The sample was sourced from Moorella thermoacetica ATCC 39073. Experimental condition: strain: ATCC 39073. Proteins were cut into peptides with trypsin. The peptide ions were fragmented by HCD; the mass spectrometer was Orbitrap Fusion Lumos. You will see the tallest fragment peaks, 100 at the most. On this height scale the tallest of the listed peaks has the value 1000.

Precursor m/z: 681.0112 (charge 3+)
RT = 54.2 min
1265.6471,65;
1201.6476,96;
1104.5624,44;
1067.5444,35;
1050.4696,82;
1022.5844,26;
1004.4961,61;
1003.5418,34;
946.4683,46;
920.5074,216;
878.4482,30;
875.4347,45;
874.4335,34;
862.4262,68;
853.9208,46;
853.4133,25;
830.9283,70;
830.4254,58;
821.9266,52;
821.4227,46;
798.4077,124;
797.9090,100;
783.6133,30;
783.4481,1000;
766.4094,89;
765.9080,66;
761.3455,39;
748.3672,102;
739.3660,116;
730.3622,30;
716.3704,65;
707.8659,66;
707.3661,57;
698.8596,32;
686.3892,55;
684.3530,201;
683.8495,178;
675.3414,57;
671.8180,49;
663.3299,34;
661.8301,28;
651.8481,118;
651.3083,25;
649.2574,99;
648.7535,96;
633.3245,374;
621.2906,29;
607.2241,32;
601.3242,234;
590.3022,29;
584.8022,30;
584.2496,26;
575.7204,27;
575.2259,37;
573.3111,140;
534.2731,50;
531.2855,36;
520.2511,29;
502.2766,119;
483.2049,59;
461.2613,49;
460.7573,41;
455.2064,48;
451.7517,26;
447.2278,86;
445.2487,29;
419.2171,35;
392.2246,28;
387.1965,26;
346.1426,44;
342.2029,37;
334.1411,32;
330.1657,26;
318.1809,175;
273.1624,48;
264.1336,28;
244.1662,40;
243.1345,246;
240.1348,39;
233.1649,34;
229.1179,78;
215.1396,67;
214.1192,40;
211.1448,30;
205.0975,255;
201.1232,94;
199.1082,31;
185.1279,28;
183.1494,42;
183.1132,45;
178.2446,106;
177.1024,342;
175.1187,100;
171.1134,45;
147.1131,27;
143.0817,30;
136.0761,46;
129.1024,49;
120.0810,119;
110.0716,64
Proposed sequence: GFLEVETPTM(ox)HPIAGGAAAR (prob. 99%)
Elemental formula: C89H141N25O28S
Calculated monoisotopic mass: 2040.0099 Da
Mass error: +0.9 ppm
Cleavages seen: 15 of 19
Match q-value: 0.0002
Neutral mass: 2040.012 Da
Order not shown by the fragments: G1-F2, G16-A19
Identified fragments: 175.1187 y1; 445.2487 y5; 502.2766 y6; 573.3111 y7; 686.3892 y8; 783.4481 y9; 392.2246 y9^2; 920.5074 y10; 460.7573 y10^2; 1067.5444 y11; 534.2731 y11^2; 584.8022 y12^2; 1265.6471 y13; 633.3245 y13^2; 683.8495 y14^2; 748.3672 y15^2; 797.9090 y16^2; 862.4262 y17^2; 205.0975 b2; 318.1809 b3; 447.2278 b4; 675.3414 b6; 766.4094 y9-NH3; 1003.5418 y11-CH4SO; 1201.6476 y13-CH4SO; 601.3242 y13-CH4SO^2; 651.8481 y14-CH4SO^2; 716.3704 y15-CH4SO^2; 739.3660 y15-H2O^2; 765.9080 y16-CH4SO^2; 830.4254 y17-CH4SO^2; 853.4133 y17-H2O^2; 853.9208 b17-H2O^2; 177.1024 a2; 143.0817 internal AA; 171.1134 internal TP-CO; 183.1494 internal PI-CO; 185.1279 internal IA; 199.1082 internal TP; 201.1232 internal EV-CO; 211.1448 internal PI; 214.1192 internal AAA; 215.1396 internal LE-CO; 229.1179 internal EV; 243.1345 internal LE; 330.1657 internal VET; 342.2029 internal LEV; 346.1426 internal PTM(ox); 483.2049 internal PTM(ox)H; 110.0716 imm H; 120.0810 imm F; 684.3530 y14^2 iso1; 798.4077 y16^2 iso1; 830.9283 y17-CH4SO^2 iso1